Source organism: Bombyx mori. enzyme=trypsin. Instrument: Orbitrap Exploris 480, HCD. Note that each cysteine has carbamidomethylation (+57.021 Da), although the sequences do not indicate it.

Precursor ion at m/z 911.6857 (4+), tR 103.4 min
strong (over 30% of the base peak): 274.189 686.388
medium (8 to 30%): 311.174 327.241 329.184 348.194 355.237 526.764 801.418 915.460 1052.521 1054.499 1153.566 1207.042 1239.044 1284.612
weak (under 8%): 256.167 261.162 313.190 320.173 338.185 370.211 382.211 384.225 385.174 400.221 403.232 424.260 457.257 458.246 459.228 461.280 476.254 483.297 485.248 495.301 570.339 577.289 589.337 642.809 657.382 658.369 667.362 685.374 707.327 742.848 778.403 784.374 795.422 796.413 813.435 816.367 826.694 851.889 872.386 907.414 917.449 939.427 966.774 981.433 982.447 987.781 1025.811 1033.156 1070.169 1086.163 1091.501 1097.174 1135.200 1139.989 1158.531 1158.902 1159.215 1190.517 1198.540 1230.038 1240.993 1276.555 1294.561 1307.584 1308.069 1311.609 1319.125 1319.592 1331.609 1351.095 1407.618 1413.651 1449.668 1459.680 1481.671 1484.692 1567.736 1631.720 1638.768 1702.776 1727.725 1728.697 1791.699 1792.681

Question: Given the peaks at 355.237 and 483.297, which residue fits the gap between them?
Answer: Observed difference: 128.060. Matching residue: glutamine (Q). Residue mass: 128.059.

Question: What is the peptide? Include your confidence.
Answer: VAAIQSIFISHPTGEMMQAM[Oxidation]AEMTHNDPSVEVR (0.98)

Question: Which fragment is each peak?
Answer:
256.167 → int(AAI)
261.162 → int(IF)
274.189 → y2
311.174 → int(IQS-H2O)
313.190 → int(AIQ)
320.173 → int(ISH-H2O)
327.241 → a4
329.184 → int(IQS)
338.185 → int(ISH)
348.194 → int(SIF)
355.237 → b4
384.225 → int(AAIQ)
385.174 → int(PTGE)
400.221 → int(AIQS)
403.232 → y3
461.280 → int(SIFI)
476.254 → int(QSIF)
483.297 → b5
526.764 → y9²⁺
577.289 → y10²⁺
589.337 → y5
642.809 → y11²⁺
686.388 → y6
707.327 → y12²⁺
742.848 → y13²⁺
784.374 → y14-CH4SO²⁺
801.418 → y7
816.367 → y14²⁺
851.889 → y15²⁺
915.460 → y8
981.433 → y17²⁺
987.781 → y26³⁺
1052.521 → y9
1097.174 → y29³⁺
1139.989 → y20²⁺
1153.566 → y10
1190.517 → y21²⁺
1207.042 → y22-CH4SO²⁺
1230.038 → y22-H2O²⁺
1239.044 → y22²⁺
1284.612 → y11
1307.584 → y23²⁺
1351.095 → y24²⁺
1407.618 → y25²⁺
1413.651 → y12
1484.692 → y13
1567.736 → y14-CH4SO
1631.720 → y14
1638.768 → y15-CH4SO
1702.776 → y15

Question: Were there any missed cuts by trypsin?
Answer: The peptide contains none.

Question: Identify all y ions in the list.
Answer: y2, y3, y5, y6, y7, y8, y9, y10, y11, y12, y13, y14, y15, y17, y20, y21, y22, y23, y24, y25, y26 and y29.